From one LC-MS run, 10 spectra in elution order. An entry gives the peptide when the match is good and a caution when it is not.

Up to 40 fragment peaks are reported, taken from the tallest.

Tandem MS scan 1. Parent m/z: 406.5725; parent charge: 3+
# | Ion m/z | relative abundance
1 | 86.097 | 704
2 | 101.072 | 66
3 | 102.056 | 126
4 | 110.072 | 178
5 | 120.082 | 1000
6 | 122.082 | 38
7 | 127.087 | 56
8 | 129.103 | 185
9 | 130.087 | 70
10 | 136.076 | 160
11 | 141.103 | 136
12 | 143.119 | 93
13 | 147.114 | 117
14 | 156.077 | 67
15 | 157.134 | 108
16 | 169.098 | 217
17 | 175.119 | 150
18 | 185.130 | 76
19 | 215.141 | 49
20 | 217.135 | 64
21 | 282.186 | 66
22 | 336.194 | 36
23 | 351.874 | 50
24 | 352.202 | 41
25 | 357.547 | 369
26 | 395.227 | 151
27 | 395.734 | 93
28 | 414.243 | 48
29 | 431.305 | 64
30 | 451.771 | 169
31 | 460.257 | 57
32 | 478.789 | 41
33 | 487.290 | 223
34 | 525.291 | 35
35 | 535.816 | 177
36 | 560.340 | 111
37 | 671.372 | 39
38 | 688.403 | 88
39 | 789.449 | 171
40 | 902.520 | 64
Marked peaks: 147.11 y_1+, 431.31 y_3+, 560.34 y_4+, 688.40 y_5+, 789.45 y_6+, 395.23 y_6++, 451.77 y_7++, 487.29 y_8++, 535.82 y_9++, 357.55 y_9+++, 129.10 y_1-H2O+, 130.09 y_1-NH3+, 671.37 y_5-NH3+, 336.19 y_5-NH3++, 217.14 a_2+, 141.10 internal PA-CO, 157.13 internal AL-CO, 169.10 internal PA, 185.13 internal AL, 215.14 internal LT, 86.10 imm. L/I, 101.07 imm. Q, 102.06 imm. E, 120.08 imm. F
Assignment: FPALTQEQK[+28.0313]K [90%]
Mods: dimethylation on K9; Protein: Fructose-bisphosphate aldolase B (ALDOB, P05062); Protein positions: 5-14

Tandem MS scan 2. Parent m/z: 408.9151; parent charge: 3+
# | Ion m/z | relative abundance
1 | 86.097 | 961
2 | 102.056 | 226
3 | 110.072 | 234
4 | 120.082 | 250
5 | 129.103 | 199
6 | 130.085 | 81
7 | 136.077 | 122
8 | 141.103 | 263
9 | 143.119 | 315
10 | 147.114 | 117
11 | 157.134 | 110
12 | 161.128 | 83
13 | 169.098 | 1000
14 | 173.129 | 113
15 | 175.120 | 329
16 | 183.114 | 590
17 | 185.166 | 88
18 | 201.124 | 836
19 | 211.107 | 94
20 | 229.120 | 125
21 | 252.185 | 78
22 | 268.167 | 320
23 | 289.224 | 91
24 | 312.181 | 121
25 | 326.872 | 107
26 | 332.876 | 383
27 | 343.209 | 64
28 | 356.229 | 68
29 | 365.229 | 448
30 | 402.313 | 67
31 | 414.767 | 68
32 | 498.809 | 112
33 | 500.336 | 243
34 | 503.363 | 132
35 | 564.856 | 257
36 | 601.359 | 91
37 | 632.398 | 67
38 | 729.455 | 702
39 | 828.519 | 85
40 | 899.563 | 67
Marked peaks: 147.11 y_1+, 289.22 y_2+, 402.31 y_3+, 503.36 y_4+, 252.19 y_4++, 632.40 y_5+, 729.46 y_6+, 365.23 y_6++, 828.52 y_7+, 414.77 y_7++, 899.56 y_8+, 498.81 y_9++, 332.88 y_9+++, 229.12 b_2+, 129.10 y_1-H2O+, 130.09 y_1-NH3+, 356.23 y_6-H2O++, 211.11 b_2-H2O+, 102.06 a_1+, 201.12 a_2+, 141.10 internal PA-CO, 169.10 internal PA, 268.17 internal VPA, 86.10 imm. L/I
Assignment: EVPAVPETLK[+14.0157]K [90%]
Mods: methylation on K10; Protein: Large ribosomal subunit protein uL30 (RPL7, P18124); Protein positions: 10-20

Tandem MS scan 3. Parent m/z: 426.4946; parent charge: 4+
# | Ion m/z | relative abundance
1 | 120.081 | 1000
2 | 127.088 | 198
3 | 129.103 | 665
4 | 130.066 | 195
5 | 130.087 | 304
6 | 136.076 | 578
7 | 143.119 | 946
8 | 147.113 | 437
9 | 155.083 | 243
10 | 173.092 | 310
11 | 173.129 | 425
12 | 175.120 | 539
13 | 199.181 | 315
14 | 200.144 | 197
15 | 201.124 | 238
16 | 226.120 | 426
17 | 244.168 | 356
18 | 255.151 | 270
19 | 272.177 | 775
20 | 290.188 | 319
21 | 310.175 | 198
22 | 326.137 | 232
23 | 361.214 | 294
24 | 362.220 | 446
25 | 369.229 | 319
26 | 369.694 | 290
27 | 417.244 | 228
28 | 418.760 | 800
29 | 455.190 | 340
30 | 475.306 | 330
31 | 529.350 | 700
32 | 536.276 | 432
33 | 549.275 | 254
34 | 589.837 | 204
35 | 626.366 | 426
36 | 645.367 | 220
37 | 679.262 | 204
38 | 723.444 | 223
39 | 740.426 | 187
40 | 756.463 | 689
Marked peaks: 175.12 y_1+, 529.35 y_4+, 362.22 y_6++, 418.76 y_7++, 475.31 y_8++, 589.84 y_10++, 645.37 y_11-NH3++, 272.18 a_2+, 369.23 a_3+, 455.19 internal PQND
Assignment: WIPQNDLLGHPK[+28.0313]TR [40%]

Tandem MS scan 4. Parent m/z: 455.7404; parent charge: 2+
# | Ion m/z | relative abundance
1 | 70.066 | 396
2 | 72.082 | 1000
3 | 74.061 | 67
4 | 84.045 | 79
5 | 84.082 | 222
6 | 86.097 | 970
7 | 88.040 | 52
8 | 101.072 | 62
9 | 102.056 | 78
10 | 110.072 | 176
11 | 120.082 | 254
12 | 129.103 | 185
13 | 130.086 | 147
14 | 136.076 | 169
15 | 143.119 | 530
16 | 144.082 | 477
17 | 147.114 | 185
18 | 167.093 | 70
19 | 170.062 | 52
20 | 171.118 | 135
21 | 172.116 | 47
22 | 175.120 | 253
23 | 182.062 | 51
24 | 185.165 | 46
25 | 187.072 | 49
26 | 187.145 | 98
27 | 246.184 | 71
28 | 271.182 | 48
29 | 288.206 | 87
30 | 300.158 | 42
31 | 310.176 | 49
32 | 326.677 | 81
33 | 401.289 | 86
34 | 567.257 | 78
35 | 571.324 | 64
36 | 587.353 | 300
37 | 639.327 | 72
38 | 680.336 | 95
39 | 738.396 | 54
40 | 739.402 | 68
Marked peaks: no ion series assigned
Assignment: not identified

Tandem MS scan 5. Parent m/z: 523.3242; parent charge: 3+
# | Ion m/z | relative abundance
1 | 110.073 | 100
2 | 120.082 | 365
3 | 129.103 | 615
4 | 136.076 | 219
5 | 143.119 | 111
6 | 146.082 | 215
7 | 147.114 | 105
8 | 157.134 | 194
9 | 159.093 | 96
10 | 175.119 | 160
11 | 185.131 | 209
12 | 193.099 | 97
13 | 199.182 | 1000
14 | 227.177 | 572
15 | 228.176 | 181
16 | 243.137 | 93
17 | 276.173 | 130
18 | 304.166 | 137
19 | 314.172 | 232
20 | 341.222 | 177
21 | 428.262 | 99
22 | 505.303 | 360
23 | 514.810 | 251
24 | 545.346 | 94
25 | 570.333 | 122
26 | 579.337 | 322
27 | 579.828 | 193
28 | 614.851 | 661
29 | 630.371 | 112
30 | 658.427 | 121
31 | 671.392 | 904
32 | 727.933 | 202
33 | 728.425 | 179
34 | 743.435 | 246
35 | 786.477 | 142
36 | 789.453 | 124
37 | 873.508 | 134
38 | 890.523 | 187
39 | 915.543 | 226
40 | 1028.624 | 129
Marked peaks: 147.11 y_1+, 545.35 y_5+, 658.43 y_6+, 786.48 y_7+, 915.54 y_8+, 1028.62 y_9+, 514.81 y_9++, 579.34 y_10++, 614.85 y_11++, 671.39 y_12++, 727.93 y_13++, 227.18 b_2+, 129.10 y_1-H2O+, 570.33 y_10-H2O++, 199.18 a_2+, 157.13 internal LA-CO, 185.13 internal LA, 243.14 internal EL, 314.17 internal LAE
Assignment: ILLAELEQLK[+28.0313]GQGK [85%]
Mods: dimethylation on K10; Protein: Vimentin (VIM, P08670); Protein positions: 130-143

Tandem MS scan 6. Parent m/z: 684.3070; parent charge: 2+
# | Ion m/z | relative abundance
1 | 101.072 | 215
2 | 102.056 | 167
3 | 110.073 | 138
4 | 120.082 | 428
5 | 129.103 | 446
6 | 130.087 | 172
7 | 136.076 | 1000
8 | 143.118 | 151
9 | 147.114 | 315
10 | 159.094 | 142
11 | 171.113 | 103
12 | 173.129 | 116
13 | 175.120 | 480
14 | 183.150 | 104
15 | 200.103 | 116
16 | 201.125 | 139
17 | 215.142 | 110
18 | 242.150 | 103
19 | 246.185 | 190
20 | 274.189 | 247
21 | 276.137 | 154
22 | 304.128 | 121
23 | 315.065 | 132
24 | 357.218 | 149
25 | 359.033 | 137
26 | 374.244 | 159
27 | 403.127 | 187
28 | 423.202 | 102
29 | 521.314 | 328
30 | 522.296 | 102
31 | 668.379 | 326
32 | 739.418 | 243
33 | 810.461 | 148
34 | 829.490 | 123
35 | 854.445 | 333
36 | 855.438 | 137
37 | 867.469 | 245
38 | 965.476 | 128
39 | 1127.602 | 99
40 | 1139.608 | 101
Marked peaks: 147.11 y_1+, 246.19 y_2+, 374.24 y_3+, 521.31 y_4+, 668.38 y_5+, 739.42 y_6+, 854.45 y_7+, 315.07 b_2+, 129.10 y_1-H2O+, 130.09 y_1-NH3+, 357.22 y_3-NH3+, 965.48 y_8-NH3+, 200.10 internal AQ, 276.14 internal FQ, 423.20 internal FFQ, 101.07 imm. Q, 120.08 imm. F, 136.08 imm. Y
Assignment: YC[+47.9847]AQDAFFQVK [90%]
Mods: trioxidation on C2; Protein: Delta(3,5)-Delta(2,4)-dienoyl-CoA isomerase, mitochondrial (ECH1, Q13011); Protein positions: 186-196

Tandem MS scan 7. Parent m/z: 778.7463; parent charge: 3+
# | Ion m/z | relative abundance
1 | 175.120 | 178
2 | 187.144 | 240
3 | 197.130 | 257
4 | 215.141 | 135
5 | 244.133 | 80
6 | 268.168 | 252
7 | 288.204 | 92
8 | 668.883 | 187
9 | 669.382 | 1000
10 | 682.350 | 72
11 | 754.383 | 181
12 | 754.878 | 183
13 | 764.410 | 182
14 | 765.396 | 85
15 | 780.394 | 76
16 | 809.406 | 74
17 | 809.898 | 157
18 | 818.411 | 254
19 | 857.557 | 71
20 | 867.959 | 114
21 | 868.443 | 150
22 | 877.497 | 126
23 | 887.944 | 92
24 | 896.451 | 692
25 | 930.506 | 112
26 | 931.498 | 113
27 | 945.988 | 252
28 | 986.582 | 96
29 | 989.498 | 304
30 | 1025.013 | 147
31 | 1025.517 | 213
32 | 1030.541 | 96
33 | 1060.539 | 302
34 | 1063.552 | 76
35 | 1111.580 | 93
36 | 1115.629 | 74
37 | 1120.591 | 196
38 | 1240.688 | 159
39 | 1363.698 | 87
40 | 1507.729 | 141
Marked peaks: 175.12 y_1+, 764.41 y_6+, 877.50 y_7+, 1063.55 y_8+, 1120.59 y_9+, 1363.70 y_11+, 682.35 y_11++, 1507.73 y_13+, 754.38 y_13++, 818.41 y_14++, 896.45 y_16++, 945.99 y_17++, 989.50 y_18++, 1025.01 y_19++, 1060.54 y_20++, 215.14 b_2+, 809.41 y_14-H2O++, 809.90 y_14-NH3++, 887.94 y_16-NH3++, 197.13 b_2-H2O+, 268.17 b_3-H2O+, 187.14 a_2+, 754.88 y_13++ isotope, 1025.52 y_19++ isotope
Assignment: LTAASVGVQGSGWGWLGFNK[+14.0157]ER [65%]; LTAASVGVQGSGWGWLGFNKE[+14.0157]R [20%]
Protein: Superoxide dismutase [Mn], mitochondrial (SOD2, P04179); Protein positions: 135-156

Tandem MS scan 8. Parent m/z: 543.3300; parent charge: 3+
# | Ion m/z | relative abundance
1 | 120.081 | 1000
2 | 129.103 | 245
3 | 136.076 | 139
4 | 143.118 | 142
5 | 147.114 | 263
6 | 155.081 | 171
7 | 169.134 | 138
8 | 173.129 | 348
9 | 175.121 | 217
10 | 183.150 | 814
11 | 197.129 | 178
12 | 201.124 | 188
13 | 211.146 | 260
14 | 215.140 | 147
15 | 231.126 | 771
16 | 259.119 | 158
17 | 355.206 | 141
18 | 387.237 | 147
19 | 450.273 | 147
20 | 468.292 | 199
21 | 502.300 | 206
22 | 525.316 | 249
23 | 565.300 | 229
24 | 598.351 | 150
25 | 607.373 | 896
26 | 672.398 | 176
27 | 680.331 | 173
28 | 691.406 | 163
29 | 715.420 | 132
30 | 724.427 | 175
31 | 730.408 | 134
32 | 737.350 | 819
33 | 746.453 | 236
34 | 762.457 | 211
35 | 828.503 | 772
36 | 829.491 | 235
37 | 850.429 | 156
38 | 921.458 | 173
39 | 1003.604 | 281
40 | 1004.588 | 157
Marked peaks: 147.11 y_1+, 746.45 y_6+, 1003.60 y_9+, 502.30 y_9++, 607.37 y_11++, 129.10 y_1-H2O+, 672.40 y_5-NH3+, 120.08 imm. F
Assignment: FGPIPLGSLGWK[+28.0313]TVK [35%]

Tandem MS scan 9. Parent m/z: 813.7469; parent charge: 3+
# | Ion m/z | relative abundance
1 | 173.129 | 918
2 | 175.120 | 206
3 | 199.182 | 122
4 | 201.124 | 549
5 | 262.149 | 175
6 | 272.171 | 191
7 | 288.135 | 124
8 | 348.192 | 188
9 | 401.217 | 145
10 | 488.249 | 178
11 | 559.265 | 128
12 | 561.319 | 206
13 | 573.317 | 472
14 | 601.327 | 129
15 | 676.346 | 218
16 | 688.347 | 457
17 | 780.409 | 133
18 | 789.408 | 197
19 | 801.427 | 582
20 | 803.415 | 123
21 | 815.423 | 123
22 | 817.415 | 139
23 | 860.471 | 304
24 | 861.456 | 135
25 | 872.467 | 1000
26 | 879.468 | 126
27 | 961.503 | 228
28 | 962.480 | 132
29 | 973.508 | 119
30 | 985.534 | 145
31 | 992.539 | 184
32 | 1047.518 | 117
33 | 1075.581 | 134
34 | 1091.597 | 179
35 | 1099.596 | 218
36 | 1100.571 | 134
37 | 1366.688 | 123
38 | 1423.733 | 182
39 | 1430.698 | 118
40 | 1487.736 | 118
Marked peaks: 175.12 y_1+, 262.15 y_2+, 561.32 y_4+, 676.35 y_5+, 860.47 y_7+, 1430.70 y_12+, 1487.74 y_13+, 201.12 b_2+, 348.19 b_3+, 401.22 b_4-H2O+, 488.25 b_5-H2O+, 601.33 b_6-H2O+, 173.13 a_2+
Assignment: TVFASISM[+15.9949]VGPS[+27.9949]MNLALDWISR [35%]

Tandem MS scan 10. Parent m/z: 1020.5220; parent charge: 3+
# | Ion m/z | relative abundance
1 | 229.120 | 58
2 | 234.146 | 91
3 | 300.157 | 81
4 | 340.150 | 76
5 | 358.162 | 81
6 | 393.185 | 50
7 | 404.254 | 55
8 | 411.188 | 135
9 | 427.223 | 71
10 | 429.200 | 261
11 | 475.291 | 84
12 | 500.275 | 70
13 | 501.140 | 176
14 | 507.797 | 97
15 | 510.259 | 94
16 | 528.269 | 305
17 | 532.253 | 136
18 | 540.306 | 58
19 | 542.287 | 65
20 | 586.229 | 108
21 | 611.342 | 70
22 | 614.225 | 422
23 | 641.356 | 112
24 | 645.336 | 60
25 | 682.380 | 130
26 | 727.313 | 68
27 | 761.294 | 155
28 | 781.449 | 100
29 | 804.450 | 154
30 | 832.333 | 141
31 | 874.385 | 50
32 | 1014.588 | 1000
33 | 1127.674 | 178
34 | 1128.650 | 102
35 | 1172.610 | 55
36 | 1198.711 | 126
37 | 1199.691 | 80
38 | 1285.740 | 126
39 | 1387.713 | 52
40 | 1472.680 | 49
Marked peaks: 234.15 y_2+, 404.25 y_4+, 475.29 y_5+, 804.45 y_8+, 1014.59 y_10+, 507.80 y_10++, 1127.67 y_11+, 1198.71 y_12+, 1285.74 y_13+, 229.12 b_2+, 358.16 b_3+, 429.20 b_4+, 528.27 b_5+, 641.36 b_6+, 1472.68 b_13+, 340.15 b_3-H2O+, 411.19 b_4-H2O+, 510.26 b_5-H2O+, 500.28 a_5+, 300.16 internal VEA, 427.22 internal PISE, 501.14 internal PDHC[+47.9847], 540.31 internal PISEI, 611.34 internal PISEIA, 614.23 internal PDHC[+47.9847]I, 761.29 internal PDHC[+47.9847]IF
Assignment: EVEAVIPDHC[+47.9847]IFASNTSALPISEIAAVSK [80%]

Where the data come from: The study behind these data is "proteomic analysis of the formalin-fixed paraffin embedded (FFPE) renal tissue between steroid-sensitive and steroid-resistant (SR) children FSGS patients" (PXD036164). The biological material was derived from Homo sapiens. Sample details: material: kidney biopsy, formalin-fixed paraffin-embedded; clinical group: focal segmental glomerulosclerosis (children). The sample was digested using trypsin. Data were collected with HCD fragmentation on Q Exactive HF.